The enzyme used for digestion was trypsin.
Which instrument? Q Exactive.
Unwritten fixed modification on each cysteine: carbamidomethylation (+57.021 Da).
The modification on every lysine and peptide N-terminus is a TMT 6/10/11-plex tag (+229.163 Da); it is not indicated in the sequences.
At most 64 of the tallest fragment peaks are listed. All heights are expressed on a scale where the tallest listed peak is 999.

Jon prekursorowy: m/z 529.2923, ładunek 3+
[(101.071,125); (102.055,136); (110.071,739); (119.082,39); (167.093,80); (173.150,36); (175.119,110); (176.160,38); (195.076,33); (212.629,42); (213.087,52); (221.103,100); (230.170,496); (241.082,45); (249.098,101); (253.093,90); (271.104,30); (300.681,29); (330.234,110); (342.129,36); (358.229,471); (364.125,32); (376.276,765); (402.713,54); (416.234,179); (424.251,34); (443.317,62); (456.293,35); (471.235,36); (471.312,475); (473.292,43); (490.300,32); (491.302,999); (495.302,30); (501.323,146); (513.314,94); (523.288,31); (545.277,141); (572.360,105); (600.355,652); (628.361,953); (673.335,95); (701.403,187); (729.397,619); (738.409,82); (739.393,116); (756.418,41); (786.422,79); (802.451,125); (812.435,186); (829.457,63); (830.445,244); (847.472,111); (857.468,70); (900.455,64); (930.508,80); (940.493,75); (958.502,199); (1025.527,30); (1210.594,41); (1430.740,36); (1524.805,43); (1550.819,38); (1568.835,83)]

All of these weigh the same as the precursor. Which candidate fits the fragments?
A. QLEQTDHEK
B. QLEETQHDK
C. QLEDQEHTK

Which one? B, QLEETQHDK.

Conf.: firm
Ions assigned: 376.276 y1 | 491.302 y2 | 628.361 y3 | 756.418 y4 | 857.468 y5 | 358.229 b1 | 471.312 b2 | 600.355 b3 | 729.397 b4 | 830.445 b5 | 958.502 b6 | 1210.594 b8 | 473.292 y2-H2O | 738.409 y4-H2O | 739.393 y4-NH3 | 812.435 b5-H2O | 940.493 b6-H2O | 330.234 a1 | 443.317 a2 | 572.360 a3 | 701.403 a4 | 802.451 a5 | 930.508 a6 | 523.288 prec-H2O^3+ | 253.093 HD internal | 101.071 imm Q | 102.055 imm E | 110.071 imm H | 230.170 whole tag